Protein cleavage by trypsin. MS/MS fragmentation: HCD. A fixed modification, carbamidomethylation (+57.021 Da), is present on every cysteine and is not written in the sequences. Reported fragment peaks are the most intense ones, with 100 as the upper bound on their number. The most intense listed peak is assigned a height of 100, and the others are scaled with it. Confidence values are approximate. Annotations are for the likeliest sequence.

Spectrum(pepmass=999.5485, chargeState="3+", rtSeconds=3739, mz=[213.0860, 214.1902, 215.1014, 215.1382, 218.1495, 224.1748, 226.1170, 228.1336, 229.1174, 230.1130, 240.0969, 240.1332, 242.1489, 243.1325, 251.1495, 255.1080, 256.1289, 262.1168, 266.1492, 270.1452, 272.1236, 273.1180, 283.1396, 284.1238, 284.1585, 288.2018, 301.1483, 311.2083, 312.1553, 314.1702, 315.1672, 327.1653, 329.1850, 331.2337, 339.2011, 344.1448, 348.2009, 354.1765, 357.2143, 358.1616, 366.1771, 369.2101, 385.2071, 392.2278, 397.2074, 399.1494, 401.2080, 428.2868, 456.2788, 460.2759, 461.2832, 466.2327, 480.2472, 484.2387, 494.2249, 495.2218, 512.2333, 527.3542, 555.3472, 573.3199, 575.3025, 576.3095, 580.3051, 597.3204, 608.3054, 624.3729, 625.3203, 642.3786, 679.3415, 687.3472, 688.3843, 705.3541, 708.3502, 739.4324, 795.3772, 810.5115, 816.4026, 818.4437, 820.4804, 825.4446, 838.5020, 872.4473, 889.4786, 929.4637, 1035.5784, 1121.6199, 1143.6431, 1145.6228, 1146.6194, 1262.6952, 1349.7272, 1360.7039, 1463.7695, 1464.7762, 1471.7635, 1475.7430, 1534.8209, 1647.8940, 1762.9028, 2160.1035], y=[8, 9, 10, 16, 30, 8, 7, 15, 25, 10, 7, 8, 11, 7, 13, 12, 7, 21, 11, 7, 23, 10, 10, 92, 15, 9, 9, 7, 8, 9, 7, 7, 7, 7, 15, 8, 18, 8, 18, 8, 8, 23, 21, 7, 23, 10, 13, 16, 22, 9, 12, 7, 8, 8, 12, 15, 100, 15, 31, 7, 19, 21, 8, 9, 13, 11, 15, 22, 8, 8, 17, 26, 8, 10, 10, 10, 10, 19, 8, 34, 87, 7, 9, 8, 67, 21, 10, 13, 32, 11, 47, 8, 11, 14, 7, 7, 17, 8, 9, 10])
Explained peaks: 214.1902 [a2]; 218.1495 [y2]; 224.1748 [b2-H2O]; 255.1080 [internal-ANS-H2O]; 266.1492 [internal-VSP-H2O]; 273.1180 [internal-ANS]; 283.1396 [internal-NSV-H2O]; 284.1238 [internal-PAD]; 284.1585 [internal-VSP]; 301.1483 [internal-NSV]; 314.1702 [internal-DVV]; 315.1672 [internal-SVQ]; 331.2337 [y3]; 339.2011 [b3-H2O]; 344.1448 [internal-DID]; 348.2009 [internal-PIH]; 357.2143 [b3]; 358.1616 [internal-IDE]; 366.1771 [internal-HID]; 397.2074 [internal-PADI]; 428.2868 [a4]; 456.2788 [b4]; 460.2759 [y4]; 461.2832 [internal-PIHI]; 480.2472 [internal-PVPAD]; 495.2218 [internal-HIDE]; 512.2333 [internal-PADID]; 527.3542 [a5]; 555.3472 [b5]; 573.3199 [y10-H2O^2]; 575.3025 [y5]; 576.3095 [internal-PIHID]; 624.3729 [b6-H2O]; 625.3203 [internal-PADIDI]; 642.3786 [b6]; 688.3843 [y6]; 705.3541 [internal-PIHIDE]; 739.4324 [b7]; 810.5115 [a8]; 820.4804 [b8-H2O]; 825.4446 [y7]; 838.5020 [b8]; 1035.5784 [y9]; 1121.6199 [b11]; 1145.6228 [y10-H2O]; 1146.6194 [y10-NH3]; 1262.6952 [y11]; 1349.7272 [b13]; 1463.7695 [y13]; 1464.7762 [y13 13C]; 1534.8209 [y14]; 1647.8940 [b16]
Rank 1: KLDVVSPVPADIDIANSVQPIHIDEIAK [almost certain]
Chemical formula: C134H222N34O43
Calculated monoisotopic mass: 2995.6230 Da
Matched intensity: 68%
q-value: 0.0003